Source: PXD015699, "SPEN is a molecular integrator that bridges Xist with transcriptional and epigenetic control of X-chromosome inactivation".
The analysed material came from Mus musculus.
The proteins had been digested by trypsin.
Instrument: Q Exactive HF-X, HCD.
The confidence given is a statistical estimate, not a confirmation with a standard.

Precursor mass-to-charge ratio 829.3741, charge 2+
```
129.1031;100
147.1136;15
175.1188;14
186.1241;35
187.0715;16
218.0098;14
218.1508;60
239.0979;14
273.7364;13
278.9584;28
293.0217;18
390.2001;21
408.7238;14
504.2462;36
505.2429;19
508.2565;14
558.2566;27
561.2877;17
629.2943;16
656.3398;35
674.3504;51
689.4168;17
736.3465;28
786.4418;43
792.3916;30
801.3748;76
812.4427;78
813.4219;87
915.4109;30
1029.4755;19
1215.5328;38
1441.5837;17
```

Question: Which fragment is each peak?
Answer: y1-H2O = 129.1031 | y8 = 801.3748 | y2 = 218.1508 | y12 = 1215.5328 | y5 = 504.2462 | y9 = 915.4109 | y15²⁺ = 736.3465 | b6 = 558.2566 | y4 = 390.2001 | y10 = 1029.4755 | b2 = 187.0715 | b7 = 629.2943 | y1 = 147.1136

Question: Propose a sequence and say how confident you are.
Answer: ADAGKDANNPAENGDAK (high, 99%)

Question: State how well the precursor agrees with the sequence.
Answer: The theoretical value, m/z 829.3743, yields a relative error of -0.2 ppm.

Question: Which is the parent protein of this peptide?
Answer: Non-histone chromosomal protein HMG-17 (Hmgn2, P09602), residues 60 to 76.